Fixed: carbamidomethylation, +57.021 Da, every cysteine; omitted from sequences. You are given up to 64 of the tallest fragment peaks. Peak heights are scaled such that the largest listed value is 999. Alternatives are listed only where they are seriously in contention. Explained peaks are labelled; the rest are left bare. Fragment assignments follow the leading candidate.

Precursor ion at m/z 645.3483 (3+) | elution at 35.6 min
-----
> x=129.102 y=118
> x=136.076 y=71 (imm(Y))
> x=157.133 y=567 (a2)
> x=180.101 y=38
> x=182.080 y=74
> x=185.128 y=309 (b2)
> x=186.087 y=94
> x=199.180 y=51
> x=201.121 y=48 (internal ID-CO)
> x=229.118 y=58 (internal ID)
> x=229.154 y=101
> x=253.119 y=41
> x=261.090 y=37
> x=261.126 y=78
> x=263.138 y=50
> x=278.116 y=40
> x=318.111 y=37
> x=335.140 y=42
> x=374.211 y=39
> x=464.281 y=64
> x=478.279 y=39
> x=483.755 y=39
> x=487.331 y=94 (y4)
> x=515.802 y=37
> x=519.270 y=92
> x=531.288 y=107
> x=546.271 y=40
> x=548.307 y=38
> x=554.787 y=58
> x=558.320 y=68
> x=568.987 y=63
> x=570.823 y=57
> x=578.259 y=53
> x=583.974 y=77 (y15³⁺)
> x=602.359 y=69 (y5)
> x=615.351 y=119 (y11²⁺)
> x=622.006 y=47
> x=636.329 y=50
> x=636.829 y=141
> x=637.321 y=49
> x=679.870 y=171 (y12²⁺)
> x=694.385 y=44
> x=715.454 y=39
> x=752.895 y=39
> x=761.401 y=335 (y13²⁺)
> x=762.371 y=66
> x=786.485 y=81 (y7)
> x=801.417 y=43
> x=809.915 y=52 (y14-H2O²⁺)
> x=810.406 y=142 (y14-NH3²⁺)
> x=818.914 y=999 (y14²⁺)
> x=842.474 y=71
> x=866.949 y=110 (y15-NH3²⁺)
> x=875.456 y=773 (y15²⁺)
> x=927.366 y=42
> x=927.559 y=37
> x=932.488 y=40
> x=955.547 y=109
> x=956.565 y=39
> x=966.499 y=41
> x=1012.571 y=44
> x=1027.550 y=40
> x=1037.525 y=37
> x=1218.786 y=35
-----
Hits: {"ALIDYENSNKALDKARL": "high"}
Modifications: none | Error: -2.0 ppm | Cleavages seen: 8 of 16 | Protein: Sorting nexin-5 (SNX5, Q9Y5X3) | Protein's organism: Homo sapiens | Neutral mass: 1933.023 Da | Residues whose order the peaks leave open: A1-L2, N7-K10, A11-L12, K14-L17

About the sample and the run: The sample material stems from Homo sapiens. The spectra were recorded with HCD fragmentation.